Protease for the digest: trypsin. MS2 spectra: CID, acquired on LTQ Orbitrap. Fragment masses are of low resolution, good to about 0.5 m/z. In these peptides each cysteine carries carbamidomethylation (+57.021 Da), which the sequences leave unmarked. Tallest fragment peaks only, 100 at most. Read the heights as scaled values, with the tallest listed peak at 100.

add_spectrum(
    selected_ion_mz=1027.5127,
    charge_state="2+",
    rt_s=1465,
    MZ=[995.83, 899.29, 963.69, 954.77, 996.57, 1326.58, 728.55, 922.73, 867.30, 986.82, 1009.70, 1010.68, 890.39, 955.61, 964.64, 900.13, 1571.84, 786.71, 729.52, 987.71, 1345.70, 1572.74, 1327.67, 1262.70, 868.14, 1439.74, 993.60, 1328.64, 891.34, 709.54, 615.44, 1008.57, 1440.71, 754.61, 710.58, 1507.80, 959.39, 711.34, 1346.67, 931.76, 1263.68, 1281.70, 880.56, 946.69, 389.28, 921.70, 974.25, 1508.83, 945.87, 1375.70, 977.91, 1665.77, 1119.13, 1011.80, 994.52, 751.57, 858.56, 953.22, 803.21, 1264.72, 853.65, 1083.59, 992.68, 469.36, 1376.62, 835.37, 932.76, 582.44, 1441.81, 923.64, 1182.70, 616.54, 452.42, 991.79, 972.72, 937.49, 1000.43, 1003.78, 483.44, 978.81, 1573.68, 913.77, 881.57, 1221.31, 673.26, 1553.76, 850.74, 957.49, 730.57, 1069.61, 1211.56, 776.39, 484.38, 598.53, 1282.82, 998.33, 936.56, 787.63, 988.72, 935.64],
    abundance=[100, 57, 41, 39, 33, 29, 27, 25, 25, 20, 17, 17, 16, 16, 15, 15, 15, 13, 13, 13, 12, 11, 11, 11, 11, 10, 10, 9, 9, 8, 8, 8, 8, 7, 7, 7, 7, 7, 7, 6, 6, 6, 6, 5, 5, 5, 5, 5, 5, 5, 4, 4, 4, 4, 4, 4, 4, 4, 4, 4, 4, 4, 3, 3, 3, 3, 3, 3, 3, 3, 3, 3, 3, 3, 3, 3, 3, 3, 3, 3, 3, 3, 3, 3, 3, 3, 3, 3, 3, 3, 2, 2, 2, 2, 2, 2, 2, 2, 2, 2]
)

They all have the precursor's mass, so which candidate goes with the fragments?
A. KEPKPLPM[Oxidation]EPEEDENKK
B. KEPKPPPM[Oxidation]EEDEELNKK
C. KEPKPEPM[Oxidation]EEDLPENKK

C

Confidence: 0.99
Labelled peaks: 389.28 -> y_3, 483.44 -> b_4, 615.44 -> y_5, 616.54 -> y_5 iso1, 709.54 -> b_6, 728.55 -> y_6, 729.52 -> y_6 iso1, 786.71 -> y_13++, 899.29 -> y_15++, 935.64 -> b_8-H2O, 936.56 -> b_8-NH3, 954.77 -> b_16++ or y_16-H2O++, 963.69 -> y_16++, 972.72 -> y_8, 1083.59 -> y_9-H2O, 1211.56 -> b_10, 1326.58 -> b_11, 1327.67 -> b_11 iso1, 1345.70 -> y_11, 1346.67 -> y_11 iso1, 1439.74 -> b_12, 1440.71 -> b_12 iso1, 1553.76 -> y_13-H2O, 1571.84 -> y_13, 1572.74 -> y_13 iso1, 1665.77 -> b_14